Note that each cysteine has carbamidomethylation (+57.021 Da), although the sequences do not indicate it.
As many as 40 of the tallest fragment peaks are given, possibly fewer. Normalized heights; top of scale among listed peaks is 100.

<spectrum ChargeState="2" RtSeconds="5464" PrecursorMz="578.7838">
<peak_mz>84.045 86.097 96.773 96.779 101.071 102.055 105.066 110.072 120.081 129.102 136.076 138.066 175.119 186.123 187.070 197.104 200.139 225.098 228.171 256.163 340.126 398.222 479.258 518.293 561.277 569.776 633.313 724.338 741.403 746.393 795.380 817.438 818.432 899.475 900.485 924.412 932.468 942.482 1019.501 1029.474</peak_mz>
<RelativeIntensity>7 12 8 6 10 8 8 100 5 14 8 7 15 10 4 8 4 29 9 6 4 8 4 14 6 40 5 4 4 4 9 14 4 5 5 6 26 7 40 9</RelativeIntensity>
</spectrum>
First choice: HSDALDELTR
Estimated probability: 0.99
Monoisotopic mass: 1155.5520 Da
Matched intensity: 64%
Bonds covered: 5 of 9
Annotation: 84.045 -> imm(E-H2O), 86.097 -> imm(L/I), 102.055 -> imm(E), 110.072 -> imm(H), 175.119 -> y1, 187.070 -> DA internal, 197.104 -> a2, 225.098 -> b2, 340.126 -> b3, 518.293 -> y4, 569.776 -> p-H2O 2+, 817.438 -> y7, 932.468 -> y8, 1019.501 -> y9

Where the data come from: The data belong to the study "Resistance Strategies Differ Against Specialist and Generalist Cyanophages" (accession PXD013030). Conditions of this sample: organism: Synechococcus; treatment: cyanophage infection. Digested with trypsin. The spectra come from Q Exactive, and fragmentation was by HCD.